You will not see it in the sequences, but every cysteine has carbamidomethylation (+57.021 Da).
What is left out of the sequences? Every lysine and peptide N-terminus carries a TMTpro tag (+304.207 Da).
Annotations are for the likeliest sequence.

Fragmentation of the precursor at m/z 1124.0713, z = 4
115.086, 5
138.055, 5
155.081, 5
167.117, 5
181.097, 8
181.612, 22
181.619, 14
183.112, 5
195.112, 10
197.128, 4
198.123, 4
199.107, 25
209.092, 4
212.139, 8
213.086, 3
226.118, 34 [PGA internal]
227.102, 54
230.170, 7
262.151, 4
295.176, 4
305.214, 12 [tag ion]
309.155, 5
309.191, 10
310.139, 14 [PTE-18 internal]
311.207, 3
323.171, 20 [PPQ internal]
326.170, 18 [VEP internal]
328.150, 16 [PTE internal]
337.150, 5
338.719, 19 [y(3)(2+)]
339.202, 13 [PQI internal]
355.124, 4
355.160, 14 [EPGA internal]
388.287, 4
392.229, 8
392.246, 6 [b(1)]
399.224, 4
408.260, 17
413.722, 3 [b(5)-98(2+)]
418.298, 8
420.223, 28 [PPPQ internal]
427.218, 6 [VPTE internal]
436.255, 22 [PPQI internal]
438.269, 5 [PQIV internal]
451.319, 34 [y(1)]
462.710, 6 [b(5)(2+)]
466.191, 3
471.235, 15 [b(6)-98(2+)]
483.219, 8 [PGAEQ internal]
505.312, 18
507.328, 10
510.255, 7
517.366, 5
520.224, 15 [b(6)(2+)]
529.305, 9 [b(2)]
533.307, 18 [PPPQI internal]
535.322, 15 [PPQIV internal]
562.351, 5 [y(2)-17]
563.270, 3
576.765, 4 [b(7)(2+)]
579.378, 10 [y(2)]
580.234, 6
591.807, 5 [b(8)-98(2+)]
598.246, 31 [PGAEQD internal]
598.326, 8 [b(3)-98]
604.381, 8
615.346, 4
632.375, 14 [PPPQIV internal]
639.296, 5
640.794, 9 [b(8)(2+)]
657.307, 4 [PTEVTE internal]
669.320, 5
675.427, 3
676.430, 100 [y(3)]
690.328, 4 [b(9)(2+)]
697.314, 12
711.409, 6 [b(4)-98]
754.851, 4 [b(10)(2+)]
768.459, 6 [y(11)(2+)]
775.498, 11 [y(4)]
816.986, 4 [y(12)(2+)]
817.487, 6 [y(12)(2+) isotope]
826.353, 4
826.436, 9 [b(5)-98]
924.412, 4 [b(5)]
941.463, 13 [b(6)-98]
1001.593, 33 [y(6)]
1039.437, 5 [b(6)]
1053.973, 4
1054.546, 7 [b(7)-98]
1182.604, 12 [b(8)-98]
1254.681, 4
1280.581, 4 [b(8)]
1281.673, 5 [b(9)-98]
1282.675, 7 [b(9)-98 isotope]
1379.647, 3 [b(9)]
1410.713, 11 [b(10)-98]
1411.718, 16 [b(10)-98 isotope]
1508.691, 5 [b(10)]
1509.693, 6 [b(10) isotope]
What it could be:
1. SHS(ph)LDDLQVEPGAEQDVPTEVTEPPPQIVPEVPQK 99%
Modified residues: phosphorylation on S3
Mass error: +0.3 ppm
Explained intensity: 66%
Bonds covered: 15 of 34
Protein match: SAM and SH3 domain-containing protein 1 (SASH1, O94885)
Residues: 837-871
Taxon: Homo sapiens

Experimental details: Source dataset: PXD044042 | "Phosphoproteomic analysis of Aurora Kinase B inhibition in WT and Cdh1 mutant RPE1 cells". The analysed material came from Homo sapiens. Digestion was done with trypsin. Mass spectrometer: Orbitrap Eclipse. Fragmentation method: HCD.